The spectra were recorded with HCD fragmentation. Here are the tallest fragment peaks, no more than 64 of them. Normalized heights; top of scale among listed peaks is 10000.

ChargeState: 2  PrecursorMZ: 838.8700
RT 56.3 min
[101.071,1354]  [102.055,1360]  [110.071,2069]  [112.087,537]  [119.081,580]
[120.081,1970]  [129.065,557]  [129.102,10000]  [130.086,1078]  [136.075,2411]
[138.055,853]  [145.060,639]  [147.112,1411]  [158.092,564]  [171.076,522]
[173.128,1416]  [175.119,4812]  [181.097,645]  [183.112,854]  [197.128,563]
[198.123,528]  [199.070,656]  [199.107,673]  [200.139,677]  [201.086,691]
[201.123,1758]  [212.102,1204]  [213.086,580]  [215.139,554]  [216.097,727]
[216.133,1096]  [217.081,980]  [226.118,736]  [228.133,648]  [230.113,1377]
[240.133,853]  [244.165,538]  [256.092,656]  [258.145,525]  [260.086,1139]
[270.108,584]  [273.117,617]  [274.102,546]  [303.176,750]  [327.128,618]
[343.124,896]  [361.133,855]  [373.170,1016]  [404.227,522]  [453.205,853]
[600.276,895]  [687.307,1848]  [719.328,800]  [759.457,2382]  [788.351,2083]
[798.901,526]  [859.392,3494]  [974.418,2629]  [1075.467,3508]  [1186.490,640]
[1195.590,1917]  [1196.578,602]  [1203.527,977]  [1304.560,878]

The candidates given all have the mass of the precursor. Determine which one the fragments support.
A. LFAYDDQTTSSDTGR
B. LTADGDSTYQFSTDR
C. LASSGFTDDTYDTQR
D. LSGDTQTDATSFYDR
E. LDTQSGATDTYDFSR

Pick D, LSGDTQTDATSFYDR. Count of matched b and y ions: 1 for A, 2 for B, 3 for C, 13 for D and 4 for E.

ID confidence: 99%
Fragment assignments: {"y1 +R": 175.12, "y3 +YD": 453.21, "y4 +F": 600.28, "y5 +S": 687.31, "y6 +T": 788.35, "y7 +A": 859.39, "y8 +D": 974.42, "y9 +T": 1075.47, "y10 +Q": 1203.53, "y11 +T": 1304.56, "b2 +LS": 201.12, "b3 +G": 258.15, "b4 +D": 373.17, "y1-NH3": 158.09, "y2-NH3": 273.12, "y10-NH3": 1186.49, "b2-H2O": 183.11, "b3-H2O": 240.13, "a2": 173.13, "SG internal": 145.06, "DT-H2O internal": 199.07, "TQ-H2O internal": 212.10, "DT internal": 217.08, "TQ internal": 230.11, "GDT-H2O internal": 256.09, "SGD internal": 260.09, "GDT internal": 274.10, "SGDT internal": 361.13, "immonium Q": 101.07, "immonium R-NH3": 112.09, "immonium F": 120.08, "immonium Y": 136.08}